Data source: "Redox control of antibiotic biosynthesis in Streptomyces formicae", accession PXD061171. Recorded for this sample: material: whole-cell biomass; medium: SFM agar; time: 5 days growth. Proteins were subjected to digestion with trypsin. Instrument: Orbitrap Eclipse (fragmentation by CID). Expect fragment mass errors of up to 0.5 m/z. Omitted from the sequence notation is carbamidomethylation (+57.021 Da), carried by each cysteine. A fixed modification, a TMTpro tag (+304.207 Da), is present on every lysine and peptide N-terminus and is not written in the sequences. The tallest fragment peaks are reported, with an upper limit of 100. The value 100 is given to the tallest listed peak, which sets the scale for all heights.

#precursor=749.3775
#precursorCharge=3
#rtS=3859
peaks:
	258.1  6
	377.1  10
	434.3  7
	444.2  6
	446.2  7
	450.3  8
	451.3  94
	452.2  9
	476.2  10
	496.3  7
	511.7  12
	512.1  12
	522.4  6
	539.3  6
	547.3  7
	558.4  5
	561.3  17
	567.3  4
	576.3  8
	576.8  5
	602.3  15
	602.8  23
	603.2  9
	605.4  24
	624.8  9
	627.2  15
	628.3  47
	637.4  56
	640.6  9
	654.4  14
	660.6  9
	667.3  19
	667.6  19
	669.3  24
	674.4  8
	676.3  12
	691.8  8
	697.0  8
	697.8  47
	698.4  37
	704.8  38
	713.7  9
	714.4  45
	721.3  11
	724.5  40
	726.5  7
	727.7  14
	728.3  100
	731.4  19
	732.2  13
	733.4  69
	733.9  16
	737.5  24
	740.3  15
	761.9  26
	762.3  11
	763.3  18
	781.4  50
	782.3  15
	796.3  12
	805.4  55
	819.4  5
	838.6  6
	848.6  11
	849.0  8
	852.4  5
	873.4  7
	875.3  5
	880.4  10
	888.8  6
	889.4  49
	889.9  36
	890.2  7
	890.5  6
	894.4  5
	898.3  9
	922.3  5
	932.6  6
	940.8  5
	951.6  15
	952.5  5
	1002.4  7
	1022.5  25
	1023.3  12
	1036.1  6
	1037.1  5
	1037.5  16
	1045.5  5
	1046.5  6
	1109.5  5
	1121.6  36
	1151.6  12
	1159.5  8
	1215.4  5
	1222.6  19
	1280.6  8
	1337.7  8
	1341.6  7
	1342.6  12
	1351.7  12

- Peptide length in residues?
  Number of residues: 16.

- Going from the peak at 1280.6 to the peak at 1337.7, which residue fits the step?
  The interval measures 57.1 and matches glycine (G), residue mass 57.0.

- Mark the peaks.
  451.3 [y1 +K], 637.4 [y2 +W], 724.5 [y3 +S], 781.4 [y4 +G], 654.4 [b3 +AYD], 880.4 [b5 +PE], 951.6 [b6 +A], 1022.5 [b7 +A], 1151.6 [b8 +E], 576.3 [b8^2], 1280.6 [b9 +E], 1337.7 [b10 +G], 669.3 [b10^2], 697.8 [b11^2 +G], 761.9 [b13^2 +AG], 805.4 [b14^2 +S], 898.3 [b15^2 +W], 434.3 [y1-NH3], 567.3 [b8-H2O^2], 889.4 [b15-H2O^2], 733.4 [b12^2 or b4-H2O], 452.2 [y1 isotope], 782.3 [y4 isotope], 952.5 [b6 isotope], 1023.3 [b7 isotope]

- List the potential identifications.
  AYDPEAAEEGGAGSWK (confidence 99%)

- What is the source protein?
  Nuclease SbcCD subunit C (KY5_0430c, A0A291Q1S1), residues 123 to 138.

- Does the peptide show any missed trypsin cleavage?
  No site was missed.

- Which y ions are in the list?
  y1, y2, y3 and y4.

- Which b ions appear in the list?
  b3, b5, b6, b7, b8, b9, b10, b11, b13, b14 and b15.